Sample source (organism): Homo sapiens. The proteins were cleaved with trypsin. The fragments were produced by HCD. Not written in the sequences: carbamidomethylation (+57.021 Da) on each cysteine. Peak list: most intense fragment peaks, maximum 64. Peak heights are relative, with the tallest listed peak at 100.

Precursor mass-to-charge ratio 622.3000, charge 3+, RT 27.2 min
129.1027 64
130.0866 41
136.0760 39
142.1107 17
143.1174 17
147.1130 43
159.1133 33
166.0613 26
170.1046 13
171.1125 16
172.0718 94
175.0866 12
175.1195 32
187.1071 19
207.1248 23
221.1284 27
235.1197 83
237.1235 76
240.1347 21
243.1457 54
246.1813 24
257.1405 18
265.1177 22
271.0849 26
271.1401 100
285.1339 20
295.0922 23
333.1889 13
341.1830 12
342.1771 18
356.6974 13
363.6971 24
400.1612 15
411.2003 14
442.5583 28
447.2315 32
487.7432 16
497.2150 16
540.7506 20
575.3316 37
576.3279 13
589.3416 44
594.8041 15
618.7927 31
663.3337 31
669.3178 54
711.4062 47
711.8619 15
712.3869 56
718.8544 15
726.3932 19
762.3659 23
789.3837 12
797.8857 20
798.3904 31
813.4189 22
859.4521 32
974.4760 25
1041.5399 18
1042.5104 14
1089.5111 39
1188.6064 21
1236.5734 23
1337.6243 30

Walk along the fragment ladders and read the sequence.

From precursor m/z 622.3000 and charge 3+, the neutral mass comes to 1863.878 Da.

y ladder, starting at 19.018 for water plus a proton, read from the C-terminus:
y1 175.1195: +156.1017 = R
y3 333.1889: +158.0694 = maybe A + S, or G + T; order not shown
y4 447.2315: +114.0426 = N
y5 575.3316: +128.1001 = K
y6 712.3869: +137.0553 = H
y7 859.4521: +147.0652 = F
y8 974.4760: +115.0239 = D
y9 1089.5111: +115.0351 = D
y10 1236.5734: +147.0623 = F
y11 1337.6243: +101.0509 = T
The whole peptide (MH+) lies 527.26 above the last y ion, matching a stretch of undetermined residues

b series, N-terminal residue first, counted from a proton (1.007):
b2 172.0718: +171.0645 = maybe G + N; order not shown
b3 271.1401: +99.0683 = V
b4 342.1771: +71.0370 = A

Across the two ladders, b 342.1771 to the complement of y 1337.6243: 186.09 = maybe W, or S + V; order not shown

Together the steps give <171.0645>VA<186.09>TFDDFHKN<158.0694>R, with each open stretch written as its mass.

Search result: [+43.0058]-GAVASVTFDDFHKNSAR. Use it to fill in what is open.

171.0645 Da is [+43.0058]-GA, whose residues add up to 171.064.
186.09 Da is SV, whose residues add up to 186.100.
158.0694 Da is SA, whose residues add up to 158.069.
Its calculated mass is 1863.886 Da, and the precursor gives 1863.878.

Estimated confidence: 99%
Annotated peaks:
b3	271.1401
b2	172.0718
y6	712.3869
a3	243.1457
y11^2+	669.3178
y9	1089.5111
y5	575.3316
internal SV-CO	159.1133
y1	175.1195
y4	447.2315
y7	859.4521
y14^2+ isotope	798.3904
y10^2+	618.7927
y11	1337.6243
y8	974.4760
y13^2+	762.3659
y10	1236.5734
y14^2+	797.8857
internal FH	285.1339
internal SV	187.1071
internal FH-CO	257.1405
b4	342.1771
internal AV-CO	143.1174
y8^2+	487.7432
internal AV	171.1125
y12^2+	718.8544
internal DFH	400.1612
b5-H2O	411.2003
y6^2+	356.6974
y3	333.1889